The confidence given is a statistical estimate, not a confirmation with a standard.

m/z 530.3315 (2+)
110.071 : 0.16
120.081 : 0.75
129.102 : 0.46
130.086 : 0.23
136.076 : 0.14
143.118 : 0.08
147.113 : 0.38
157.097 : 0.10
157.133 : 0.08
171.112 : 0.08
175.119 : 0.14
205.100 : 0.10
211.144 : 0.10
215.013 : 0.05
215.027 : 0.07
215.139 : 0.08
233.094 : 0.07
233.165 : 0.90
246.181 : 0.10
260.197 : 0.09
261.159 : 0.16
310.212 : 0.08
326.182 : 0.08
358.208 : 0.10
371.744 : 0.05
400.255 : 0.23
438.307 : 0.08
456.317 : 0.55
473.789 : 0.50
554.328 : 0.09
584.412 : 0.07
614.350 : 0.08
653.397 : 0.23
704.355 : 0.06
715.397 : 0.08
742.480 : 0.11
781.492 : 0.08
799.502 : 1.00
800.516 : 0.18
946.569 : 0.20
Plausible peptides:
1. LFGGTKPLVK, very high
Mods: none | Calculated mass: 1058.6488 Da | Precursor error: -0.3 ppm | Bonds covered: 7 of 9 | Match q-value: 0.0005 | Precursor neutral mass: 1058.648 Da | Order taken from the database: G4-T5, P7-L8
Ion assignments:
110.071 : 0.16 none
120.081 : 0.75 imm F
129.102 : 0.46 y1-H2O+
130.086 : 0.23 y1-NH3+
136.076 : 0.14 none
143.118 : 0.08 none
147.113 : 0.38 y1+
157.097 : 0.10 none
157.133 : 0.08 none
171.112 : 0.08 none
175.119 : 0.14 none
205.100 : 0.10 none
211.144 : 0.10 int PL
215.013 : 0.05 none
215.027 : 0.07 none
215.139 : 0.08 none
233.094 : 0.07 none
233.165 : 0.90 a2+
246.181 : 0.10 y2+
260.197 : 0.09 none
261.159 : 0.16 b2+
310.212 : 0.08 int PLV
326.182 : 0.08 none
358.208 : 0.10 none
371.744 : 0.05 y7++
400.255 : 0.23 y8++
438.307 : 0.08 y4-H2O+
456.317 : 0.55 y4+
473.789 : 0.50 y9++
554.328 : 0.09 none
584.412 : 0.07 y5+
614.350 : 0.08 none
653.397 : 0.23 none
704.355 : 0.06 none
715.397 : 0.08 none
742.480 : 0.11 y7+
781.492 : 0.08 y8-H2O+
799.502 : 1.00 y8+
800.516 : 0.18 none
946.569 : 0.20 y9+

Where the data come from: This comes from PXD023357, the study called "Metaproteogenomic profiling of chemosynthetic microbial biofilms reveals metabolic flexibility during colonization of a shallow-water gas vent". Recorded for this sample: organism: microbial mat metagenome (Epsilon- and Gammaproteobacteria); material: filamentous microbial biofilm; setting: shallow-water marine gas vent, about 3 m depth; extract: total protein, Laemmli buffer and urea, in-gel trypsin digest; method: label-free nanoLC-MS/MS, C18, Q Exactive HF, data-dependent acquisition. The proteins had been digested by trypsin.